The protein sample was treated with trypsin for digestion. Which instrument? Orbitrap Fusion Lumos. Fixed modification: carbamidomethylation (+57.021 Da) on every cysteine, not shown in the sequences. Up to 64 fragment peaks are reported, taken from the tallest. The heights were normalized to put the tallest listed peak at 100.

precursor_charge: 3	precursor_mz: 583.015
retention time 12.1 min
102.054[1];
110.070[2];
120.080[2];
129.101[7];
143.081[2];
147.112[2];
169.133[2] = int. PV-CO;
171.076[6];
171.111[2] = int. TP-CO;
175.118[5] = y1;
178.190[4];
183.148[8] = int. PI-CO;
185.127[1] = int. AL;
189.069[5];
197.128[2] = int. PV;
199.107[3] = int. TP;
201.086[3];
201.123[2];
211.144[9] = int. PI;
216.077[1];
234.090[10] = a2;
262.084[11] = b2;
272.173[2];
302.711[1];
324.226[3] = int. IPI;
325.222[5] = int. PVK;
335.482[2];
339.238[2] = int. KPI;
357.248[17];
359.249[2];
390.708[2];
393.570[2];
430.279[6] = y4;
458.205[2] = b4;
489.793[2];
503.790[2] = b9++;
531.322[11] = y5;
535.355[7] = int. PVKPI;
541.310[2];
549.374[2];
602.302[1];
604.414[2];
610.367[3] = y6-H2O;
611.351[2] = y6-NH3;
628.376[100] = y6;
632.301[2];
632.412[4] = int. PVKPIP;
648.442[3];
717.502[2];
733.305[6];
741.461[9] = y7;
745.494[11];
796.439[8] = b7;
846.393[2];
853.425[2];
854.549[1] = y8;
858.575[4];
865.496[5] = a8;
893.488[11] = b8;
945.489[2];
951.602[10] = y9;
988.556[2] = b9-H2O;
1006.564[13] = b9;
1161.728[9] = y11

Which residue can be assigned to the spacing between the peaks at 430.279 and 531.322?
gap=101.043; residue=threonine (T); residue mass=101.048

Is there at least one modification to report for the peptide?
The answer is no.

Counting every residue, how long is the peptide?
Its length is 16 residues.

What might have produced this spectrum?
CTPVKPIPIIPTALAR
Confidence: 99%